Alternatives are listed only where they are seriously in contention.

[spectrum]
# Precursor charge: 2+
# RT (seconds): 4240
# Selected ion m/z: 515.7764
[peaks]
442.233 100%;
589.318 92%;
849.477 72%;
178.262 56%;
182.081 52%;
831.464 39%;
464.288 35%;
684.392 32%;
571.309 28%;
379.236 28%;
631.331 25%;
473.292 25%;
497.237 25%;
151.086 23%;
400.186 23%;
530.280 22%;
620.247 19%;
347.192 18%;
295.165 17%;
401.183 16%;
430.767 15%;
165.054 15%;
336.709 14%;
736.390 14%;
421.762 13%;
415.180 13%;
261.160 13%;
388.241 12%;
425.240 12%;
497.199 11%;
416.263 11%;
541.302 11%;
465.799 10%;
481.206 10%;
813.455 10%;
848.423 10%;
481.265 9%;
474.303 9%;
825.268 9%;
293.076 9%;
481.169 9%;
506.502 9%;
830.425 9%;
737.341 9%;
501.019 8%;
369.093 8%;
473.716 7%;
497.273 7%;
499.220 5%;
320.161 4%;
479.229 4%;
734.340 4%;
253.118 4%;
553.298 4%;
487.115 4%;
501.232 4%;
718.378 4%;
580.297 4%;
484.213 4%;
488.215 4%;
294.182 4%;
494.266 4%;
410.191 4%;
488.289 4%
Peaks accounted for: y1 = 182.081, y2 = 295.165, y3 = 442.233, y4 = 541.302, b6-H2O = 571.309, b6 = 589.318, b7-H2O = 718.378, b7 = 736.390, y7 = 830.425, b8-H2O = 831.464, b8 = 849.477
Rank 1: TVTSTVFLY (almost certain)
Chemical formula: C49H75N9O15
Calculated mass: 1029.5383 Da
Share of listed intensity explained: 39%
Protein's organism: Homo sapiens
Order not fixed by the main ion series: T1-V2, T3-T5

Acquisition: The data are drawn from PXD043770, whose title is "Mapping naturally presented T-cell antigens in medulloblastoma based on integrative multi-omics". Derived from Homo sapiens. Sample conditions: material: brain tumor tissue; clinical group: medulloblastoma; extract: HLA class I immunoprecipitation (W6/32). Which protease was used? None; the peptides were measured undigested. Instrument: Orbitrap Fusion Lumos, CID.